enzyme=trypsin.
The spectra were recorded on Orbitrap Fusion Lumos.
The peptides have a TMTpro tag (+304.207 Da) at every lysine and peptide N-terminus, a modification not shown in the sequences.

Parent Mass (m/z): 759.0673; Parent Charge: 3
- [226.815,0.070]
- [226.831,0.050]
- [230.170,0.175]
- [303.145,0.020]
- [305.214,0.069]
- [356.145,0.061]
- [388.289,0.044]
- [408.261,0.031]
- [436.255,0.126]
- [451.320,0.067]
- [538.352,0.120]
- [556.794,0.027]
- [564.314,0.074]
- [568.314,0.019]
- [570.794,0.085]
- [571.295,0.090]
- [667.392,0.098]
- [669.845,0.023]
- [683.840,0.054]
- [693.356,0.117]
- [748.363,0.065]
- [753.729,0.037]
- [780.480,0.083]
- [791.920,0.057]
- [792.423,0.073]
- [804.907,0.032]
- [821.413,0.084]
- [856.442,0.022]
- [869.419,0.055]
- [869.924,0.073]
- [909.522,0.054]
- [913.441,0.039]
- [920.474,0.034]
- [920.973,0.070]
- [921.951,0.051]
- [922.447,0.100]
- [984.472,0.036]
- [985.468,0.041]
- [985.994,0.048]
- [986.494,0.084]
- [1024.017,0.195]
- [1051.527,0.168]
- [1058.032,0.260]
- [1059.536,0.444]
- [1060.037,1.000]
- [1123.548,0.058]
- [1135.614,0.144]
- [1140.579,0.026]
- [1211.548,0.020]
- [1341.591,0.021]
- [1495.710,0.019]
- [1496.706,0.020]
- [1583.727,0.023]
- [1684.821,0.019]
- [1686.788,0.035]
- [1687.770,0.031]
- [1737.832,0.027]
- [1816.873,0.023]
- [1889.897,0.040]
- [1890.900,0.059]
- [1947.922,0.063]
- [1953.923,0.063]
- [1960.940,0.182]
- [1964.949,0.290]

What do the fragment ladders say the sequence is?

The precursor ion (m/z 759.0673, charge 3+) has a neutral mass of 2274.180 Da.

y ions: C-terminus first, starting mass water plus a proton (19.018):
y1 451.320: +432.302 = K(+304.21)
y2 538.352: +87.032 = S
y3 667.392: +129.040 = E
y4 780.480: +113.088 = L/I
y5 909.522: +129.042 = E
y7 1135.614: +226.092 = a gap, perhaps E + P
The gap from the last y ion to the whole peptide (MH+) is 1139.57, which corresponds to a gap that this step does not resolve

The b ions, taken from the N-terminus, build up from a proton (1.007):
b1 436.255: +435.248 = M with the terminal +304.21
b2 564.314: +128.059 = Q
b3 693.356: +129.042 = E
b4 821.413: +128.057 = Q
b5 984.472: +163.059 = Y
b6 1140.579: +156.107 = R
b(n) 1495.710: +355.131 = a gap that this step does not resolve
b(n) 1737.832: +242.122 = a gap, perhaps E + L/I
From the final b ion to the full peptide (MH+, water subtracted): 519.34 = a gap, perhaps K(+304.21) + S

Reading, N- to C-terminus: MQEQYR<226.092>ELESK (unresolved stretches are given as masses). L = Leu or Ile.

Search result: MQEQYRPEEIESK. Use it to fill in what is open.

Gap 226.092 -> PE (226.095)
The peptide's calculated mass is 2274.181 Da.

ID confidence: secure
Fragment assignments: 305.21 tag ion | 356.15 internal PEE | 408.26 a1 | 436.26 b1 | 451.32 y1 | 538.35 y2 | 564.31 b2 | 568.31 y7^2+ | 570.79 b6^2+ | 571.30 y11^3+ | 667.39 y3 | 683.84 b8^2+ | 693.36 b3 | 748.36 b9^2+ | 780.48 y4 | 791.92 y10^2+ | 792.42 y10^2+ iso1 | 804.91 b10^2+ | 821.41 b4 | 856.44 y11^2+ | 869.42 b11^2+ | 869.92 b11^2+ iso1 | 909.52 y5 | 920.47 y12^2+ | 920.97 y12^2+ iso1 | 984.47 b5 | 985.47 b5 iso1 | 1123.55 b6-17 | 1135.61 y7 | 1140.58 b6 | 1495.71 b9 | 1496.71 b9 iso1 | 1737.83 b11